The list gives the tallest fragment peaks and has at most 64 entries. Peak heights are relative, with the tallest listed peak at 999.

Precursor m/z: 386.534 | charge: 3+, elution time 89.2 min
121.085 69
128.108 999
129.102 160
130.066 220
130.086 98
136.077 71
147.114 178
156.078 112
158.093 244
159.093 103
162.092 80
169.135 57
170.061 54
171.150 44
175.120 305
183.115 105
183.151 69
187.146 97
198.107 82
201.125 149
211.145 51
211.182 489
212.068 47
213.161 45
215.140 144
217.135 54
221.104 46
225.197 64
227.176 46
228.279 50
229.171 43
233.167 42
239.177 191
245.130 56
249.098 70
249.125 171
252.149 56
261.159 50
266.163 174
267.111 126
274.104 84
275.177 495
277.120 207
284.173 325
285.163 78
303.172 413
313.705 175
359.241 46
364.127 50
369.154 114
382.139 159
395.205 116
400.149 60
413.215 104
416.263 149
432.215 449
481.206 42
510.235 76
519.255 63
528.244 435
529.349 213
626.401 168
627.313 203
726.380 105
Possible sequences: {"[Acetyl]-LFEVVDEHK": "90%"}
Modifications: acetylation on the N-terminus; Monoisotopic mass: 1156.5764 Da; Explained intensity: 55%; Backbone bonds with an ion: 7 of 8; Taxon: Bombyx mori; Order taken from the database: L1-F2
Matched peaks: 128.108 [a1], 129.102 [y1-18], 130.086 [y1-17], 147.114 [y1], 198.107 [y3-18^2+], 249.098 [internal EH-18], 249.125 [internal FE-28], 266.163 [y2-18], 267.111 [internal EH], 275.177 [a2], 277.120 [internal FE], 284.173 [y2], 285.163 [b2-18], 303.172 [b2], 364.127 [internal DEH-18], 382.139 [internal DEH], 395.205 [y3-18], 413.215 [y3], 432.215 [b3], 481.206 [internal VDEH], 510.235 [y4-18], 528.244 [y4], 627.313 [y5], 726.380 [y6]

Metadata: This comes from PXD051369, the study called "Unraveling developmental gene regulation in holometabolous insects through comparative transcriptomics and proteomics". Taxonomy: Bombyx mori. Conditions of this sample: material: whole animal; time: egg, freshly laid (white); stage: egg. Digest: trypsin. Mass spectrometer: Orbitrap Exploris 480. Fragmentation method: HCD.